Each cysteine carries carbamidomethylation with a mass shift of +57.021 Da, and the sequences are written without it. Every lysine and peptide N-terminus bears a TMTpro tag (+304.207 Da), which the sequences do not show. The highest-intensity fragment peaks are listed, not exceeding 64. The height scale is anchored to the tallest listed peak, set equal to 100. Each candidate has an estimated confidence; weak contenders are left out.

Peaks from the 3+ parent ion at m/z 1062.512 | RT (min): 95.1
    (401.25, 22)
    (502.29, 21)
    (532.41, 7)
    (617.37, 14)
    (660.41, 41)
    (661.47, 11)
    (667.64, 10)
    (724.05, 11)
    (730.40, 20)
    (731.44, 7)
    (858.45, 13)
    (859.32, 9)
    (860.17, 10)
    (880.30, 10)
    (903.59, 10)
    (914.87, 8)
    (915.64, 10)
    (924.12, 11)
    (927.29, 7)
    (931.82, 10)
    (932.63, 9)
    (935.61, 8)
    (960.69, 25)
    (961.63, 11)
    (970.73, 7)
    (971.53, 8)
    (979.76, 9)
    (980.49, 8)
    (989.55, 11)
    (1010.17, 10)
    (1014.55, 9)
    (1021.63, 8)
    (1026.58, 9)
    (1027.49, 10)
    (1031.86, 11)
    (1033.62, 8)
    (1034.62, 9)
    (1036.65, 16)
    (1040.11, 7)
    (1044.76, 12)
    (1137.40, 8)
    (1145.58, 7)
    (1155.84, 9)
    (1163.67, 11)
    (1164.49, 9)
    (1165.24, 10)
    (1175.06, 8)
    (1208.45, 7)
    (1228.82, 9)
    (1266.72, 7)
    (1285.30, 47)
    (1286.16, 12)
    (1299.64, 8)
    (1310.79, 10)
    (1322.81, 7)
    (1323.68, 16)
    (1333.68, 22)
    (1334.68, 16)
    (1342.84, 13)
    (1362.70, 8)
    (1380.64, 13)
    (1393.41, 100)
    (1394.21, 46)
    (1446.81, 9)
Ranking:
* AGVQPGTFDGVLMDLGCSSMQLDTPER: 0.99
Molecular formula: C128[13C]7H218N34[15N]2O46S3
Theoretical neutral mass: 3184.5164 Da
Matched intensity: 53%
Order not fixed by the main ion series: A1-V3, P5-T7, F8-V11, M13-L15, P25-R27
Labelled peaks: 401.25 [y(3)+]; 502.29 [y(4)+]; 532.41 [b(3)+]; 617.37 [y(5)+]; 660.41 [b(4)+]; 661.47 [b(4)+ iso1]; 730.40 [y(6)+]; 731.44 [y(6)+ iso1]; 858.45 [y(7)+]; 903.59 [b(15)++]; 915.64 [b(7)+]; 927.29 [y(16)++]; 971.53 [y(8)-H2O+]; 989.55 [y(8)+]; 1034.62 [a(8)+]; 1145.58 [y(10)-H2O+]; 1163.67 [y(10)+]; 1164.49 [y(10)+ iso1]; 1228.82 [b(21)++]; 1285.30 [b(22)++]; 1323.68 [y(11)+]; 1333.68 [b(11)+ or b(23)-H2O++]; 1342.84 [b(23)++]; 1380.64 [y(12)+]; 1393.41 [b(24)++]; 1446.81 [b(12)+]

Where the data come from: The biological source of the sample is Homo sapiens. Sample conditions: material: retina (macular punch inferior to fovea); mixed in multiplex: post-mortem interval 12 h and 18 h, 7 donors; fraction: high pH fraction 26% acetonitrile. The protein sample was treated with trypsin for digestion. Fragment spectra were generated by CID and measured on Orbitrap Eclipse. Fragment masses are of low resolution, good to about 0.5 m/z.